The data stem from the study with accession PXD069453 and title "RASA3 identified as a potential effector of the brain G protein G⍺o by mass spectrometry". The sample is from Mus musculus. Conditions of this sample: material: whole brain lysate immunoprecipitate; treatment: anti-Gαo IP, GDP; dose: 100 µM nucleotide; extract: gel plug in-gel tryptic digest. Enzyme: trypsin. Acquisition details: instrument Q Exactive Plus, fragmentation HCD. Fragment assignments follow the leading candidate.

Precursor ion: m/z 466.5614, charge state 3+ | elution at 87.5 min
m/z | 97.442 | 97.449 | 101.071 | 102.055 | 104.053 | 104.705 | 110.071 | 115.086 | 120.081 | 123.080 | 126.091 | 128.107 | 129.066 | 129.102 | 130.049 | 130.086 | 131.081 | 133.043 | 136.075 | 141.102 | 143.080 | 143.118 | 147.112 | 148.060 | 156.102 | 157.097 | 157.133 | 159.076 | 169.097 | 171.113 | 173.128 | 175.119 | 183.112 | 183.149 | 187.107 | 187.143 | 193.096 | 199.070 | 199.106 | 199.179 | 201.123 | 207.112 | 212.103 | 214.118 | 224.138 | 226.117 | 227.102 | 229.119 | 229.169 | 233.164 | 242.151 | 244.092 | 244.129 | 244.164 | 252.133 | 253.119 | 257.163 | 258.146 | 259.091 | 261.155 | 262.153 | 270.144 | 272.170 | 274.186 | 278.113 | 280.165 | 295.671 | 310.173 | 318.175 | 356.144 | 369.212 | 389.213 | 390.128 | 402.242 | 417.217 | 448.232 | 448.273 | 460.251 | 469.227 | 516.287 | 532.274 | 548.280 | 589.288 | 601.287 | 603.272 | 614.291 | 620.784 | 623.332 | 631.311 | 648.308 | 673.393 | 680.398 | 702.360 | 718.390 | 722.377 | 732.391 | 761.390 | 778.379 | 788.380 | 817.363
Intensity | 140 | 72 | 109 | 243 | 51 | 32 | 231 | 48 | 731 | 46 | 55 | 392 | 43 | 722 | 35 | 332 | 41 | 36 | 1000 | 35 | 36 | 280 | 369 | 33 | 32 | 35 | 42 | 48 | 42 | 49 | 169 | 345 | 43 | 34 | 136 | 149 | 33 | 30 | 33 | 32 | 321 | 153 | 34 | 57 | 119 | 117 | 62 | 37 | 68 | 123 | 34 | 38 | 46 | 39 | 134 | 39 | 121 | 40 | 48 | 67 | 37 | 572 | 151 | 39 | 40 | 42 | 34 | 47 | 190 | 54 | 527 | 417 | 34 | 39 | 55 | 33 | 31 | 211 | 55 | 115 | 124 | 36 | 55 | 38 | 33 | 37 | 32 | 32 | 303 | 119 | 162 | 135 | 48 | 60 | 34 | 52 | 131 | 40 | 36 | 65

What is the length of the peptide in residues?
It contains 12 residues.

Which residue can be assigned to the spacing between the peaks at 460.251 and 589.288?
The gap comes to 129.037. The residue that fits is glutamate (E), residue mass 129.043.

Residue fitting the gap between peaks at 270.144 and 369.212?
The difference is 99.068, which corresponds to valine (V), residue mass 99.068.

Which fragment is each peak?
- 147.11: y1 +K
- 261.16: y2 +N
- 131.08: y2++
- 318.18: y3 +G
- 389.21: y4 +A
- 460.25: y5 +A
- 589.29: y6 +E
- 156.10: b1 +[+42.0106]-I
- 270.14: b2 +N
- 369.21: b3 +V
- 532.27: b4 +Y
- 129.10: y1-H2O
- 130.09: y1-NH3
- 244.13: y2-NH3
- 252.13: b2-H2O
- 253.12: b2-NH3
- 128.11: a1
- 242.15: a2
- 102.06: immonium E
- 136.08: immonium Y

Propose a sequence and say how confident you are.
[+42.0106]-INVYYNEAAGNK
Chance of being right: 0.90

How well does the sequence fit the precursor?
By calculation the m/z is 466.5614, which means an error of +0.1 ppm.

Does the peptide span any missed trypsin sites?
The peptide contains none.

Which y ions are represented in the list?
y1, y2, y3, y4, y5 and y6.